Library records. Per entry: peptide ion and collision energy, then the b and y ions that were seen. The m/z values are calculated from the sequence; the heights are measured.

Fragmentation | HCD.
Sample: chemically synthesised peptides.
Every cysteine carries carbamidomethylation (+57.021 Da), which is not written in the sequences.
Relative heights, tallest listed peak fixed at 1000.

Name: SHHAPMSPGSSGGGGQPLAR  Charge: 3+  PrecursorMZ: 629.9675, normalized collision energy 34
433.194 (1000) [b4]
812.437 (916) [y9]
456.293 (877) [y4]
899.469 (723) [y10]
755.416 (681) [y8]
175.119 (544) [y1]
570.791 (521) [y13(2+)]
362.157 (398) [b3]
698.394 (368) [y7]
225.098 (363) [b2]
748.320 (325) [b7]
614.307 (265) [y14(2+)]
986.501 (227) [y11]

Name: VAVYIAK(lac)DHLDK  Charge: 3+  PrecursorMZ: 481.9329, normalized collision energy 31
171.113 (1000) [b2]
898.463 (742) [y7]
1011.547 (361) [y8]
506.277 (321) [y8(2+)]
637.343 (260) [y10(2+)]
827.426 (244) [y6]
147.113 (239) [y1]
587.809 (218) [y9(2+)]
449.735 (207) [y7(2+)]
627.310 (126) [y5]
512.283 (126) [y4]
262.140 (118) [y2]
1174.610 (113) [y9]
270.181 (95) [b3]
375.224 (81) [y3]
414.217 (75) [y6(2+)]
672.862 (64) [y11(2+)]
433.245 (42) [b4]
535.287 (8) [b9(2+)]
1069.568 (2) [b9]

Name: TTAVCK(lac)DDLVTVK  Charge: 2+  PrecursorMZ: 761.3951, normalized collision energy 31
274.140 (1000) [b3]
147.113 (963) [y1]
347.229 (895) [y3]
989.551 (543) [y8]
203.103 (486) [b2]
789.435 (429) [y7]
373.208 (374) [b4]
559.381 (335) [y5]
446.297 (258) [y4]
674.408 (142) [y6]
848.382 (131) [b7]
624.829 (117) [y10(2+)]
246.181 (79) [y2]
733.355 (59) [b6]
424.695 (55) [b7(2+)]
710.871 (40) [y12(2+)]
1375.677 (37) [b12]
395.221 (34) [y7(2+)]
495.279 (11) [y8(2+)]

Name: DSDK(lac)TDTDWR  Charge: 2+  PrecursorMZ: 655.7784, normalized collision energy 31
361.198 (1000) [y2]
793.348 (816) [y6]
692.300 (471) [y5]
577.273 (243) [y4]
175.119 (199) [y1]
993.464 (165) [y7]
203.066 (100) [b2]
1108.491 (83) [y8]
476.225 (82) [y3]
318.093 (63) [b3]
518.209 (63) [b4]
619.257 (36) [b5]
497.235 (21) [y7(2+)]
554.749 (11) [y8(2+)]
734.284 (4) [b6]
950.359 (2) [b8]
418.169 (1) [b7(2+)]
1195.523 (1) [y9]

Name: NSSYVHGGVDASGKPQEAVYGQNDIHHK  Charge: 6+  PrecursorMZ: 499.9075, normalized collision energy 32
147.113 (1000) [y1]
556.268 (517) [y9(2+)]
202.082 (358) [b2]
474.736 (322) [y8(2+)]
421.231 (235) [y3]
284.172 (235) [y2]
605.802 (206) [y10(2+)]
763.385 (194) [y6]
255.133 (168) [y6(3+)]
948.465 (151) [y8]
371.181 (146) [y9(3+)]
382.196 (131) [y6(2+)]
545.934 (97) [y14(3+)]
534.315 (93) [y4]
636.650 (77) [y17(3+)]
660.329 (76) [y18(3+)]
641.320 (59) [y11(2+)]
818.397 (55) [y14(2+)]
325.174 (51) [y5(2+)]
802.348 (51) [b8]
1111.528 (47) [y9]
857.395 (47) [b17(2+)]
551.246 (30) [b5]
267.661 (22) [y4(2+)]
528.918 (19) [b16(3+)]
344.656 (18) [b6(2+)]
705.842 (18) [y12(2+)]
1016.443 (16) [b10]
508.725 (15) [b10(2+)]
1231.534 (14) [b13]
882.445 (12) [y15(2+)]
211.119 (11) [y3(2+)]
792.874 (11) [b16(2+)]
901.416 (7) [b9]
588.632 (6) [y15(3+)]
848.418 (4) [y24(3+)]

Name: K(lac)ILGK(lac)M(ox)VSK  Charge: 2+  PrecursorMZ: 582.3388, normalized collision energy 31
850.470 (1000) [y7]
737.386 (512) [y6]
314.207 (448) [b2]
147.113 (316) [y1]
427.292 (140) [b3]
831.464 (140) [b6]
234.145 (138) [y2]
416.236 (119) [b6(2+)]
963.554 (119) [y8]
480.249 (75) [y4]
680.365 (49) [y5]
425.739 (30) [y7(2+)]
333.213 (29) [y3]
369.197 (27) [y6(2+)]
482.281 (24) [y8(2+)]
930.533 (18) [b7]
684.429 (15) [b5]
484.313 (7) [b4]
1017.565 (4) [b8]

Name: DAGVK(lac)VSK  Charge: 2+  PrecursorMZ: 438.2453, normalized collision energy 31
689.419 (1000) [y6]
533.329 (624) [y4]
187.071 (535) [b2]
244.093 (305) [b3]
147.113 (275) [y1]
234.145 (236) [y2]
333.213 (152) [y3]
632.398 (106) [y5]
380.732 (98) [y7(2+)]
345.213 (65) [y6(2+)]
343.161 (31) [b4]
316.703 (25) [y5(2+)]
267.168 (24) [y4(2+)]
729.378 (20) [b7]
760.456 (20) [y7]
642.346 (13) [b6]
365.193 (5) [b7(2+)]

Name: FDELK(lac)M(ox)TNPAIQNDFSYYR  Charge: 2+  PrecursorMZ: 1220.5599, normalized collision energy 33
1373.648 (1000) [y11]
1092.474 (506) [y8]
735.346 (453) [y5]
392.145 (377) [b3]
263.103 (326) [b2]
588.278 (317) [y4]
175.119 (307) [y1]
964.416 (270) [y7]
1205.559 (234) [y9]
1487.691 (219) [y12]
1590.747 (192) [b13]
1588.739 (167) [y13]
687.328 (128) [y11(2+)]
501.246 (122) [y3]
505.229 (119) [b4]
1276.596 (119) [y10]
338.182 (116) [y2]
850.373 (84) [y6]
705.345 (80) [b5]
794.873 (46) [y13(2+)]

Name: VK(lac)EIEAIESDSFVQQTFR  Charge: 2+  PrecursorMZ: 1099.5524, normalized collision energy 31
429.234 (1000) [b3]
300.192 (926) [b2]
1343.623 (764) [y11]
1214.580 (673) [y10]
679.352 (511) [y5]
742.398 (441) [b6]
542.318 (434) [b4]
1456.707 (374) [y12]
175.119 (326) [y1]
1527.744 (322) [y13]
1012.521 (286) [y8]
671.361 (264) [b5]
423.235 (263) [y3]
778.421 (238) [y6]
322.187 (210) [y2]
1127.548 (166) [y9]
925.489 (161) [y7]
1656.786 (156) [y14]
551.294 (153) [y4]
1420.684 (128) [b12]
855.482 (126) [b7]
1769.870 (92) [y15]
1071.557 (91) [b9]
1186.584 (80) [b10]
1898.913 (52) [y16]
984.525 (45) [b8]
760.380 (38) [b13(2+)]
1775.870 (22) [b15]

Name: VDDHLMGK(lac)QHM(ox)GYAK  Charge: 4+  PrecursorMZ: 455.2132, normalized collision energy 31
147.113 (1000) [y1]
573.592 (711) [y14(3+)]
438.235 (552) [y4]
676.328 (362) [y11(2+)]
619.786 (341) [y10(2+)]
554.266 (317) [y9(2+)]
218.150 (264) [y2]
719.316 (264) [b12(2+)]
535.250 (170) [y13(3+)]
496.908 (159) [y12(3+)]
467.188 (122) [b4]
366.175 (116) [b9(3+)]
534.234 (110) [b13(3+)]
361.668 (108) [y6(2+)]
722.329 (91) [y6]
850.388 (83) [y7]
215.103 (74) [b2]
356.160 (73) [b6(2+)]
284.134 (73) [y7(3+)]
585.270 (65) [y5]
525.755 (51) [y8(2+)]
1107.525 (37) [y9]
290.640 (35) [b5(2+)]
381.213 (30) [y3]